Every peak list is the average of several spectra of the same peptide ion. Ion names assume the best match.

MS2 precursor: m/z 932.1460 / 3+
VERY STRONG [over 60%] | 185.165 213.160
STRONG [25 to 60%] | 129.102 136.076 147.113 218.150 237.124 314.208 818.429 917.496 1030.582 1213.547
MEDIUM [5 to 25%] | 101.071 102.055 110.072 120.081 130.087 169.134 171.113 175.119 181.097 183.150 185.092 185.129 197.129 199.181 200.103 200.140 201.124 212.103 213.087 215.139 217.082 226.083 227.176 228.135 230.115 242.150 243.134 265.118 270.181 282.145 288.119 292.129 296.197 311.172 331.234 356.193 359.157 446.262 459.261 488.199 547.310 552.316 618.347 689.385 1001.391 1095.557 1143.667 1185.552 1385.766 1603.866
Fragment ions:
147.113: y(1) +K
218.150: y(2) +A
331.234: y(3) +I
446.262: y(4) +D
547.310: y(5) +T
618.347: y(6) +A
689.385: y(7) +A
818.429: y(8) +E
917.496: y(9) +V
1030.582: y(10) +L
1143.667: y(11) +I
1385.766: y(13) +NQ
1095.557: y(21)(2+)
213.160: b(2) +LV
314.208: b(3) +T
1213.547: b(11)
129.102: y(1)-H2O
130.087: y(1)-NH3
200.140: y(2)-H2O
201.124: y(2)-NH3
296.197: b(3)-H2O
185.165: a(2)
1185.552: a(11)
169.134: internal PV-CO
185.129: internal IA
197.129: internal PV
199.181: internal IL-CO
212.103: internal QT-H2O
217.082: internal TD
227.176: internal IL
230.115: internal QT
237.124: internal TY-CO
242.150: internal QI
265.118: internal TY
288.119: internal ATD
292.129: internal YQ
311.172: internal PVN
356.193: internal NQI
359.157: internal AATD
552.316: internal PVNQI
101.071: imm(Q)
102.055: imm(E)
136.076: imm(Y)
Proposed peptide: LVTYQTDANGQPVNQILVEAATDIAK and a sodium ion in place of a proton (+21.982 Da), position not fixed by the fragments (99%)
Protein: Succinate--CoA ligase [ADP-forming] subunit beta (sucC, P0A836) | Position in protein: 81-106

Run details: Organism of origin: Escherichia coli. Precursor fragmentation: HCD.